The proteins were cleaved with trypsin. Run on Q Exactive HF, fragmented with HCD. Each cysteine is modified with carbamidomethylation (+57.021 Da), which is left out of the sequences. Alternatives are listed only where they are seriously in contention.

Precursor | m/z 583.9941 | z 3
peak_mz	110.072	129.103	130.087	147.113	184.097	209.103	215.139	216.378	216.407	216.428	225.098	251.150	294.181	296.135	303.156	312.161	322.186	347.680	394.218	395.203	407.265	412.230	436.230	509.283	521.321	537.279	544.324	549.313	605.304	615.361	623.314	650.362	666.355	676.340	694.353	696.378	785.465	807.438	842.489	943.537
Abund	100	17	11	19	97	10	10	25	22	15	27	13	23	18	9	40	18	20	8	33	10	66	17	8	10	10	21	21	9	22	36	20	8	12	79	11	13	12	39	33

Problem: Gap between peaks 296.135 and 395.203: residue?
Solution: It works out to 99.068, which fits valine (V) (residue mass 99.068).

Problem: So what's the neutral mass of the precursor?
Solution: The expression (m/z − 1.00728) × 3 evaluates to 1748.960 Da.

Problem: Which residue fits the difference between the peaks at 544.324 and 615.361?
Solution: For a gap of 71.037, the match is alanine (A), with residue mass 71.037.

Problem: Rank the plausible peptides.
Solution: HSAVK(succ)ALTGGIAHLFK
Probability correct: 99%

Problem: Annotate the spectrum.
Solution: 110.072 = immonium H | 129.103 = y1-H2O | 130.087 = y1-NH3 | 147.113 = y1 | 209.103 = internal AH | 215.139 = internal LT | 225.098 = b2 | 251.150 = internal HL | 294.181 = y2 | 296.135 = b3 | 303.156 = b5-H2O 2+ | 312.161 = b5 2+ | 322.186 = internal IAH | 347.680 = b6 2+ | 395.203 = b4 | 407.265 = y3 | 544.324 = y4 | 605.304 = b5-H2O | 615.361 = y5 | 623.314 = b5 | 666.355 = a6 | 676.340 = b6-H2O | 694.353 = b6 | 785.465 = y7 | 807.438 = b7 | 842.489 = y8 | 943.537 = y9

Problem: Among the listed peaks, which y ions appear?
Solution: y1, y2, y3, y4, y5, y7, y8 and y9.

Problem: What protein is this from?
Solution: Dihydrolipoyl dehydrogenase, mitochondrial (Dld, O08749), residues 128 to 143.